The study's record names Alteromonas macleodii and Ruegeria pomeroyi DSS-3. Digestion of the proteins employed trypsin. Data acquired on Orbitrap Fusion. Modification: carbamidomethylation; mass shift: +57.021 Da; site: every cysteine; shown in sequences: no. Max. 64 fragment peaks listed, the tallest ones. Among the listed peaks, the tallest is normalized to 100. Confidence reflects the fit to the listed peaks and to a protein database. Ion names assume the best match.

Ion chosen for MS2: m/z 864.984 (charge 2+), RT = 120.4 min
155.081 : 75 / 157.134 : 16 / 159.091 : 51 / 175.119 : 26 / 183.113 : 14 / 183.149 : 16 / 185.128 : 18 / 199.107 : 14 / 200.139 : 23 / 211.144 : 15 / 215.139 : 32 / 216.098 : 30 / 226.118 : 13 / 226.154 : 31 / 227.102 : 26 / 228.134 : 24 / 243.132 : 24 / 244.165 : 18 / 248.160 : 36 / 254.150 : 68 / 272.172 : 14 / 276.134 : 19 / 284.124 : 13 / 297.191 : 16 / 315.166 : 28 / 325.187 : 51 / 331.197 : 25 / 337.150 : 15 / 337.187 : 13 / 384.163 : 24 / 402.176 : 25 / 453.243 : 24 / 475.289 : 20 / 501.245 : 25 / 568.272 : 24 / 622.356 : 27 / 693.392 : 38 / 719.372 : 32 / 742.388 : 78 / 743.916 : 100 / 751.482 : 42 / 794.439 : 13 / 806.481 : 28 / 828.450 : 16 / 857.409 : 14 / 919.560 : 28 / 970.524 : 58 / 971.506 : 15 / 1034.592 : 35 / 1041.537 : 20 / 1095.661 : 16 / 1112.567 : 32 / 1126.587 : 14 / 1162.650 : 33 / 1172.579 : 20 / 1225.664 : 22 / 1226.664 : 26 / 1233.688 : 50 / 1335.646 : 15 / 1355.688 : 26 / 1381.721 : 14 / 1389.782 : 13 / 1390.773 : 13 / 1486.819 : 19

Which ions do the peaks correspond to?
743.92: y14++
254.15: internal PGV
325.19: internal PGVA
1233.69: y11+
693.39: y6+
248.16: y2+
1034.59: y9+
1162.65: y10+
215.14: a2+
806.48: y7+
919.56: y8+
622.36: y5+
243.13: b2+
568.27: internal PGVAQD
228.13: internal GVA
453.24: internal PGVAQ
475.29: y4+
1486.82: y14+
1389.78: y13+
284.12: internal EPG

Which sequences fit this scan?
LEPGVAQDLLAFNITK, 99%

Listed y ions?
y2, y4, y5, y6, y7, y8, y9, y10, y11, y13 and y14.

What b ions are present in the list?
b2.